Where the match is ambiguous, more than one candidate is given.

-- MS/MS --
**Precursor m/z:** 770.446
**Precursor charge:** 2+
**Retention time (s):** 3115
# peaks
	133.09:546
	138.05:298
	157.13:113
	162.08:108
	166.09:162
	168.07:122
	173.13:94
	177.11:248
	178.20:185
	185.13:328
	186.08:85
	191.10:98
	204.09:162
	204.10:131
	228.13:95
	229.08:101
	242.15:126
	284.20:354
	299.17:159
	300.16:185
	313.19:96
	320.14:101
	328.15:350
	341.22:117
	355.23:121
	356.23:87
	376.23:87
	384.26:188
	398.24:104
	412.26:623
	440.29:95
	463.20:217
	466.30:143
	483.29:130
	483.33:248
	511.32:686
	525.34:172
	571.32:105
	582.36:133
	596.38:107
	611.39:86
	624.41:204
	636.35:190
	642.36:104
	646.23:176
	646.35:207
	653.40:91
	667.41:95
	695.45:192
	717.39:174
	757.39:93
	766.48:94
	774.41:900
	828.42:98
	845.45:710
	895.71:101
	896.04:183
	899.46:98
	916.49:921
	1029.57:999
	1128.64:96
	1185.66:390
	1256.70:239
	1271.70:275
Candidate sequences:
* ALVAGVIAAGAKVGSANA, probability 0.75
* ALVAGVLAAGAKVGSANA, probability 0.20
These differ only by I and L, which have the same mass.
Ions assigned under the best match: y2 = 204.10, y7 = 646.35, y8 = 717.39, y9 = 774.41, y10 = 845.45, y11 = 916.49, y12 = 1029.57, y13 = 1128.64, y14 = 1185.66, y15 = 1256.70, b2 = 185.13, b3 = 284.20, b4 = 355.23, b5 = 412.26, b6 = 511.32, b7 = 624.41, b8 = 695.45, b9 = 766.48, y9-NH3 = 757.39, y10-NH3 = 828.42, y11-NH3 = 899.46, a2 = 157.13, a5 = 384.26, a6 = 483.33, int. VAG = 228.13, int. IAAG = 313.19, int. LVAG = 341.22, int. GAKV = 356.23

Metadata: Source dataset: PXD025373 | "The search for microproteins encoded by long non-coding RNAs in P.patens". The sample material stems from Physcomitrium patens. Peptidomic mass spectrometry of the moss Physcomitrella patens was used to validate translation of small open reading frames predicted in long non-coding RNAs. Experimental condition: material: gametophore; extract: endogenous peptides. No protease was used to prepare these peptides. Acquisition details: instrument Q Exactive HF, fragmentation HCD.